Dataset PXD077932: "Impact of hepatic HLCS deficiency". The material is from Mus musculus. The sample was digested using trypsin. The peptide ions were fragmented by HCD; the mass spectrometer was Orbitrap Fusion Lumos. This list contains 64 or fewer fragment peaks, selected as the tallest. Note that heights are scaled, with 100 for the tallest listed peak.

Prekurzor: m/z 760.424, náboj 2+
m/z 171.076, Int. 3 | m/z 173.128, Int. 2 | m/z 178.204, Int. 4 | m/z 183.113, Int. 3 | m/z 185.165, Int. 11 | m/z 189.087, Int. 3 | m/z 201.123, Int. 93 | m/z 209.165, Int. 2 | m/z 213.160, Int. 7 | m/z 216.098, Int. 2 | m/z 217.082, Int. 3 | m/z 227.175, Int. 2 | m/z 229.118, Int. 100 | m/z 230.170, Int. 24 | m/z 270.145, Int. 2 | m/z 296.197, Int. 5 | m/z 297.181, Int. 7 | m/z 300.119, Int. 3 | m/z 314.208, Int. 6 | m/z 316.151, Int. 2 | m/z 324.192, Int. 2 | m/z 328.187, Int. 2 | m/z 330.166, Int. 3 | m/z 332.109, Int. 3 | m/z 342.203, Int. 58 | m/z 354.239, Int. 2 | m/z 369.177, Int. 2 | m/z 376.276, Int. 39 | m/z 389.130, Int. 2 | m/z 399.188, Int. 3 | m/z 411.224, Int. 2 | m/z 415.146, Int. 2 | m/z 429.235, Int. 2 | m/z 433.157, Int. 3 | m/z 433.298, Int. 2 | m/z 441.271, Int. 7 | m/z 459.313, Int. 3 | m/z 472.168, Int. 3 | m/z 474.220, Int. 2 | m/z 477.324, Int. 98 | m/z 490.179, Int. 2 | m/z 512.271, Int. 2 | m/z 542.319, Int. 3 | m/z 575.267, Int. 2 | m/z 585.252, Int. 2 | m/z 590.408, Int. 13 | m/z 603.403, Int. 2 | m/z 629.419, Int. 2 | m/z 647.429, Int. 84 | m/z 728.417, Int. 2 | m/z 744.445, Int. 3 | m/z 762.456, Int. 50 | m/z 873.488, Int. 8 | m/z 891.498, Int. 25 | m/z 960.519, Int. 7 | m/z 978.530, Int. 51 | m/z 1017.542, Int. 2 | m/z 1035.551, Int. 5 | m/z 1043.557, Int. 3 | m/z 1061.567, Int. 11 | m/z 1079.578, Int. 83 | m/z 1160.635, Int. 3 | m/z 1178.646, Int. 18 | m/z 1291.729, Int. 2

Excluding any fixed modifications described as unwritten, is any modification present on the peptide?
Yes. Modification entry: a TMT 6/10/11-plex tag on K12.

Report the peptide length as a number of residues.
A total of 12 residues.

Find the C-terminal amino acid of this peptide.
K = lysine.

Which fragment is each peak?
229.118 b2+
477.324 y2+
201.123 a2+
647.429 y4+
1079.578 y8+
342.203 b3+
978.530 y7+
762.456 y5+
376.276 y1+
891.498 y6+
230.170 cleaved tag
1178.646 y9+
590.408 y3+
1061.567 y8-H2O+
185.165 internal-LV-CO
873.488 y6-H2O+
213.160 internal-LV
441.271 b4+
960.519 y7-H2O+
314.208 a3+
189.087 internal-TS
217.082 internal-SE
744.445 y5-H2O+
332.109 internal-SED
433.157 internal-TSED
171.076 internal-TS-H2O
1160.635 y9-H2O+
542.319 b5+
459.313 y2-H2O+
324.192 b3-H2O+
629.419 y4-H2O+
227.175 internal-IL
389.130 internal-SEDG
1291.729 y10+

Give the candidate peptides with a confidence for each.
DILVTSEDGITK(tmt)
Confidence: near certain, 99%

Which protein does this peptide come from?
Enoyl-CoA delta isomerase 3, peroxisomal (Eci3, Q78JN3), residues 63 to 74; number of other genes with the same peptide: 1.

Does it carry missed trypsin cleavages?
Zero missed sites.

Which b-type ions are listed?
b2, b3, b4 and b5.